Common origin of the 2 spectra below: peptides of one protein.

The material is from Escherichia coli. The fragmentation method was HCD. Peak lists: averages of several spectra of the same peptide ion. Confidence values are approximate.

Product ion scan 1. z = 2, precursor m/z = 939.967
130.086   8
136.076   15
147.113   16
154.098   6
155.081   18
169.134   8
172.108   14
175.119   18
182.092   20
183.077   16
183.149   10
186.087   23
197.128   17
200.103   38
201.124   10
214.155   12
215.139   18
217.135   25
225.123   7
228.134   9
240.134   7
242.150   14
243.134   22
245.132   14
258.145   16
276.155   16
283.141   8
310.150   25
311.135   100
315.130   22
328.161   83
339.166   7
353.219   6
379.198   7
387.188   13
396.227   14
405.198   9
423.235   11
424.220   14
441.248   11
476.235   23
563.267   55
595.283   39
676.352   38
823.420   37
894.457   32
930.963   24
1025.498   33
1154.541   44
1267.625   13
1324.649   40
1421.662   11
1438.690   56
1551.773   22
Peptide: QAQINGLEMAFLSAEEK
P(correct): 99%
Assigned peaks: 147.113 y1+, 276.155 y2+, 405.198 y3+, 476.235 y4+, 563.267 y5+, 676.352 y6+, 823.420 y7+, 894.457 y8+, 1025.498 y9+, 1154.541 y10+, 1267.625 y11+, 1324.649 y12+, 1438.690 y13+, 1551.773 y14+, 200.103 b2+, 328.161 b3+, 441.248 b4+, 130.086 y1-NH3+, 258.145 y2-H2O+, 387.188 y3-H2O+, 1421.662 y13-NH3+, 182.092 b2-H2O+, 183.077 b2-NH3+, 310.150 b3-H2O+, 311.135 b3-NH3+, 423.235 b4-H2O+, 424.220 b4-NH3+, 595.283 b6-NH3+, 172.108 a2+, 930.963 prec-H2O++, 201.124 int. LS, 214.155 int. QI-CO, 215.139 int. LE-CO, 225.123 int. LE-H2O, 228.134 int. IN, 242.150 int. QI, 243.134 int. LE

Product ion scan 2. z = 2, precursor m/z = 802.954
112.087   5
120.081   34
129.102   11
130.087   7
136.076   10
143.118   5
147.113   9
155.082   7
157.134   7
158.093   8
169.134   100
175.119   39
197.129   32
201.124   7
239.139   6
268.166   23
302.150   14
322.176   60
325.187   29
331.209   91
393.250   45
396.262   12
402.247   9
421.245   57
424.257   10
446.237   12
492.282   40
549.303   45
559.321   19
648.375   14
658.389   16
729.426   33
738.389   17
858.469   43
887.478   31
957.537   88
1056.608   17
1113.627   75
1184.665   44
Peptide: Q(pyro)LPVAGVVEAVIDGVR
P(correct): 99%
Assigned peaks: 175.119 y1+, 331.209 y3+, 446.237 y4+, 559.321 y5+, 658.389 y6+, 729.426 y7+, 858.469 y8+, 957.537 y9+, 1056.608 y10+, 1113.627 y11+, 1184.665 y12+, 322.176 b3+, 421.245 b4+, 492.282 b5+, 549.303 b6+, 648.375 b7+, 158.093 y1-NH3+, 197.129 a2+, 393.250 a4+, 268.166 int. PVA, 325.187 int. PVAG, 424.257 int. PVAGV, 112.087 immonium R-NH3

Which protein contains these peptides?
Adenosine deaminase (add, P22333).

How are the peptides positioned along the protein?
QLPVAGVVEAVIDGVR (109-124), QAQINGLEMAFLSAEEK (307-323).

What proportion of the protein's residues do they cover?
The covered part amounts to 33 of 333 residues (10%).